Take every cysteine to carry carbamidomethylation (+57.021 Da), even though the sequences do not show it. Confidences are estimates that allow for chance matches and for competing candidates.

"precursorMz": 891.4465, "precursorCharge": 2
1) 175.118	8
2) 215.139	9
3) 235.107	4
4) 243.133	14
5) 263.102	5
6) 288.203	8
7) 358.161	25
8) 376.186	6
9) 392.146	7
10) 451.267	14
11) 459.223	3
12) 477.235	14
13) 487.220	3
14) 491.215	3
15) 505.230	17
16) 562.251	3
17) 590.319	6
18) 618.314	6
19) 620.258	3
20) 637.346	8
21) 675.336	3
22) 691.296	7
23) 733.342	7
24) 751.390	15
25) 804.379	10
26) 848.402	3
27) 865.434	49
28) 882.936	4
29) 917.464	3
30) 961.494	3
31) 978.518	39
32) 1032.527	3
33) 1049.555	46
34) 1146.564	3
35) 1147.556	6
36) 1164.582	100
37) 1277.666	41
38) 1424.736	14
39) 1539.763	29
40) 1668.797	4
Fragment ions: 175.118 is y1, 288.203 is y2, 451.267 is y3, 637.346 is y4, 751.390 is y5, 865.434 is y6, 978.518 is y7, 1049.555 is y8, 1164.582 is y9, 1277.666 is y10, 1424.736 is y11, 1539.763 is y12, 1668.797 is y13, 243.133 is b2, 358.161 is b3, 505.230 is b4, 618.314 is b5, 733.342 is b6, 804.379 is b7, 917.464 is b8, 848.402 is y6-NH3, 961.494 is y7-NH3, 1032.527 is y8-NH3, 1146.564 is y9-H2O, 1147.556 is y9-NH3, 487.220 is b4-H2O, 215.139 is a2, 477.235 is a4, 590.319 is a5, 882.936 is prec-NH3^2+, 235.107 is internal DF-CO, 263.102 is internal DF, 376.186 is internal DFL, 392.146 is internal EDF, 491.215 is internal DFLD
Ranked matches:
1) IEDFLDALNNWYIR (prob. 99%)
Mods: none | Calculated monoisotopic mass: 1780.8784 Da | Share of listed intensity explained: 97% | Backbone bonds with an ion: 13 of 13 | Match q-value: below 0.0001 | Organism: Ferrimicrobium acidiphilum | Measured neutral mass: 1780.878 Da | Residues whose order the peaks leave open: none

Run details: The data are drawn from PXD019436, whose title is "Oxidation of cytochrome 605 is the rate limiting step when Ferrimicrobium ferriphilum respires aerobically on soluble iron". Sample organism: Ferrimicrobium acidiphilum DSM 19497. Experimental condition: strain: DSM 19497; material: cells. The peptides result from digestion with trypsin. Fragmentation: HCD; instrument: Orbitrap Fusion.